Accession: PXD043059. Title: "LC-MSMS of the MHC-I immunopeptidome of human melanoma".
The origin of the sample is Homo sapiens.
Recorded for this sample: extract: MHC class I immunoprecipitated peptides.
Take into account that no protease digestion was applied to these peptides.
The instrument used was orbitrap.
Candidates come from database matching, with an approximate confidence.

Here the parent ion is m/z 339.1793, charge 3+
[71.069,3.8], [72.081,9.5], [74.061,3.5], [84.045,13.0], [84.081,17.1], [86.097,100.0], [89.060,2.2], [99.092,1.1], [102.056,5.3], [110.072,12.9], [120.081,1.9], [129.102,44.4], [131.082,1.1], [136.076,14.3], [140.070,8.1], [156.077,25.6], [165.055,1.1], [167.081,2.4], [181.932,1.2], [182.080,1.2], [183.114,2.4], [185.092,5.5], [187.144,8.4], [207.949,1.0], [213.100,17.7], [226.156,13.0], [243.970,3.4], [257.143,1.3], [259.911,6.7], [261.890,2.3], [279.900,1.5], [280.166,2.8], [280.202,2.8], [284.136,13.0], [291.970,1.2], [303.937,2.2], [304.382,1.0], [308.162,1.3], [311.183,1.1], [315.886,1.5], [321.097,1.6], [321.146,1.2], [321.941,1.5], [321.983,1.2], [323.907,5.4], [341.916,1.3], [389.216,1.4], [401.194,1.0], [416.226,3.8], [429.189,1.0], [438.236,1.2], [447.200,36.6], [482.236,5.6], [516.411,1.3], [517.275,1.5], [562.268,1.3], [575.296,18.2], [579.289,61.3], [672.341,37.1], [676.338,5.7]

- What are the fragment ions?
  156.077 [y1], 213.100 [y2], 284.136 [y3], 447.200 [y4], 575.296 [y5], 672.341 [y6], 429.189 [y4-18], 102.056 [a1], 226.156 [PK internal], 389.216 [PKY internal], 517.275 [PKYAG internal], 74.061 [imm. T], 84.045 [imm. E-18], 84.081 [imm. K-17], 86.097 [imm. L/I], 110.072 [imm. H], 136.076 [imm. Y]

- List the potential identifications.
    ETIPKYAGH	99%

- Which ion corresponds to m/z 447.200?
  mz=447.200; ion=y4; description=the last 4 residues (YAGH), charge 1+

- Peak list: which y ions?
  y1, y2, y3, y4, y5 and y6.

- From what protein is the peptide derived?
  T-complex protein 10A homolog 1 (TCP10L, Q8TDR4), residues 137 to 145.